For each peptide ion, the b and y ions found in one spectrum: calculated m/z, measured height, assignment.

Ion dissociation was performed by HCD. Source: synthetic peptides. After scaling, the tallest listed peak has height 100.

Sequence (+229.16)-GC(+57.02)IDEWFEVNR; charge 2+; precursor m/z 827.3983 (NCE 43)
175.119;66 = y1, 287.192;22 = b1, 289.162;12 = y2, 388.230;35 = y3, 447.222;38 = b2, 560.306;19 = b3
664.341;9 = y5, 675.333;98 = b4, 804.376;100 = b5, 850.421;21 = y6, 979.463;45 = y7, 990.455;42 = b6
1094.490;11 = y8, 1137.524;10 = b7, 1266.566;11 = b8, 1479.678;8 = b10

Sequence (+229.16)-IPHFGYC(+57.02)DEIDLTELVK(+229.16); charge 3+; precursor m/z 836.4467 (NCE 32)
289.187;6 = b3++, 343.254;25 = b1, 362.721;2 = b4++, 376.276;58 = y1, 391.232;9 = b5++, 440.307;1 = b2
472.763;9 = b6++, 475.344;57 = y2, 552.779;9 = b7++, 577.366;21 = b3, 588.428;42 = y3, 610.292;38 = b8++
674.813;69 = b9++, 717.471;38 = y4, 724.434;9 = b4, 731.355;24 = b10++, 781.456;4 = b5, 788.869;100 = b11++
818.518;51 = y5, 845.411;15 = b12++, 895.935;6 = b13++, 931.603;16 = y6, 944.519;7 = b6, 960.456;8 = b14++
1016.998;2 = b15++, 1046.630;30 = y7, 1159.714;8 = y8, 1219.577;3 = b8, 1288.756;3 = y9, 1348.619;4 = b9
1403.783;3 = y10, 1461.703;2 = b10, 1576.730;3 = b11

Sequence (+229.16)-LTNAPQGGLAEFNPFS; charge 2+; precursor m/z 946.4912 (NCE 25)
253.118;6 = y2, 350.171;100 = y3, 444.302;6 = b2, 464.214;29 = y4, 558.345;5 = b3, 629.382;29 = b4
854.493;13 = b6, 911.515;5 = b7, 968.536;11 = b8, 1081.620;21 = b9, 1152.657;17 = b10, 1281.700;13 = b11
1428.768;11 = b12, 1542.811;17 = b13

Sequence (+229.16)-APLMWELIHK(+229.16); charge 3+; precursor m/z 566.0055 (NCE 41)
257.171;69 = y2++, 301.207;41 = b1, 313.713;6 = y3++, 370.255;2 = y4++, 376.276;91 = y1, 398.260;8 = b2
511.344;59 = b3, 513.335;100 = y2, 626.419;26 = y3, 642.385;97 = b4, 739.503;11 = y4, 828.464;29 = b5
868.545;5 = y5, 957.507;39 = b6, 1054.625;2 = y6, 1070.591;8 = b7, 1183.675;1 = b8